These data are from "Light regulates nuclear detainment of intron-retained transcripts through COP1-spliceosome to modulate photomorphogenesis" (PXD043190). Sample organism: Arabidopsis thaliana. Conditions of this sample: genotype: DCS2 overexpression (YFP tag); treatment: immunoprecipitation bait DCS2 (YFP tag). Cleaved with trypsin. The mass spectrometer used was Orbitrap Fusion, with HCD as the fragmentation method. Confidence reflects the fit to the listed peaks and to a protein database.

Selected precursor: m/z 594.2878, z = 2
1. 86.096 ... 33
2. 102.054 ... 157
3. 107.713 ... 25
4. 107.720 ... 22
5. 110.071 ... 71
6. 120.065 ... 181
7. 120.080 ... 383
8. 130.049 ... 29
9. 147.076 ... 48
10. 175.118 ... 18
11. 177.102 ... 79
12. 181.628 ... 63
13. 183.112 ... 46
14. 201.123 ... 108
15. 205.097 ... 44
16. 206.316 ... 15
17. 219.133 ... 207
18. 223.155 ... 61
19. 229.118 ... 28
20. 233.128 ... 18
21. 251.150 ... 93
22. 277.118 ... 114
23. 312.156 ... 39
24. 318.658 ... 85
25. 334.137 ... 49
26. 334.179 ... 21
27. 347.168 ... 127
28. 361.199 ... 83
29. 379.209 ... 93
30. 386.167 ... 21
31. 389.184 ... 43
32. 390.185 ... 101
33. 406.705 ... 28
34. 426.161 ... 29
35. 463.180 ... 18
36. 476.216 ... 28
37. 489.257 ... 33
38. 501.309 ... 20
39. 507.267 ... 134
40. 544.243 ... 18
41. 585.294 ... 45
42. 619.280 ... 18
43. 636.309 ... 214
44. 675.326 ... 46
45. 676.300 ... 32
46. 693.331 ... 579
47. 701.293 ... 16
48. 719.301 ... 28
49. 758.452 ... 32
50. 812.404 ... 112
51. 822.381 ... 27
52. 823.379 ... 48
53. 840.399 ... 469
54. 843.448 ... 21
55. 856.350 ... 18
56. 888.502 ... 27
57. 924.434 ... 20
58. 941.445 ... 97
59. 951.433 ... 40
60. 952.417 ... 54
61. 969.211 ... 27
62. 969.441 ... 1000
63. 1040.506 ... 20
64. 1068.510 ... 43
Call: HLQQEGFEVT
Posterior probability: 99%
PTMs: none; Calculated mass: 1186.5619 Da
Assigned peaks: 86.096: immonium L/I; 102.054: y1-H2O; 110.071: immonium H; 120.065: y1; 120.080: immonium F; 177.102: int GF-CO; 201.123: y2-H2O; 205.097: int GF; 219.133: y2; 223.155: a2; 229.118: int EV; 251.150: b2; 277.118: int FE; 318.658: b5^2; 334.137: int EGF; 347.168: b6^2; 361.199: b3-H2O; 379.209: b3; 386.167: int QQE; 463.180: int EGFE; 476.216: b8-H2O^2; 489.257: b4-H2O; 507.267: b4; 619.280: b5-NH3; 636.309: b5; 675.326: b6-H2O; 676.300: b6-NH3; 693.331: b6; 812.404: a7; 822.381: b7-H2O; 823.379: b7-NH3; 840.399: b7; 941.445: a8; 951.433: b8-H2O; 952.417: b8-NH3; 969.441: b8; 1068.510: b9